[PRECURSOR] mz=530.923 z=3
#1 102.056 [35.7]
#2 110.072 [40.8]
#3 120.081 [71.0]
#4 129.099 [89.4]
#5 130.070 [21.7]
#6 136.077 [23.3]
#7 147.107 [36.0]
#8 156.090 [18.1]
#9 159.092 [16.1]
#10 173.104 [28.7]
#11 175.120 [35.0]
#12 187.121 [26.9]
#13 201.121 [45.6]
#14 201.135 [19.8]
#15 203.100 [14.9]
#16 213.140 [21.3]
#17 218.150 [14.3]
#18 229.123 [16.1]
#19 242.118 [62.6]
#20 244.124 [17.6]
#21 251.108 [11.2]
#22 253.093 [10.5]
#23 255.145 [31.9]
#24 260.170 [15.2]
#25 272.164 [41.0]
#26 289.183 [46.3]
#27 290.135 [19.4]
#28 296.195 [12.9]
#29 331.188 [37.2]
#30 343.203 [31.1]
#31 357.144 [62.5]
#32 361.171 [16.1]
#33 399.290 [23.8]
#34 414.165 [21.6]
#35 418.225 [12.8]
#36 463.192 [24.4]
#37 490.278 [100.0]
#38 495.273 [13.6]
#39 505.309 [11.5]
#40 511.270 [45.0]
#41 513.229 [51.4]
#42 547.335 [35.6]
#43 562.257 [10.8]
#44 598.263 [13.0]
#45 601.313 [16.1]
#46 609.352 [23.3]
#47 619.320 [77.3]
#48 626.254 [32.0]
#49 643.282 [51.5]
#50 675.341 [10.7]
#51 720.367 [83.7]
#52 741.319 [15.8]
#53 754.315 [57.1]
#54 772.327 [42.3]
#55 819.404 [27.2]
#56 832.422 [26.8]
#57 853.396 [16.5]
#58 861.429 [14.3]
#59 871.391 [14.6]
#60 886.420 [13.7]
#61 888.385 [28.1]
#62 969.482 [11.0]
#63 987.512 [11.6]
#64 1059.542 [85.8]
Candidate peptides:
* EVDHYQVTEFAPR | confident
Formula: C71H103N19O23 | Calculated mass: 1589.7474 Da | Bonds covered: 6 of 12 | Order not fixed by the main ion series: E1-Q6, A11-P12
Peaks accounted for: 175.120 y1 | 343.203 y3 | 490.278 y4 | 619.320 y5 | 720.367 y6 | 772.327 b6 | 871.391 b7 | 255.145 y2-17 | 601.313 y5-18 | 463.192 b4-18 | 626.254 b5-18 | 754.315 b6-18 | 853.396 b7-18 | 102.056 a1 | 201.121 a2 | 110.072 immonium H | 120.081 immonium F | 136.077 immonium Y

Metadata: Peptides were generated by digestion with trypsin.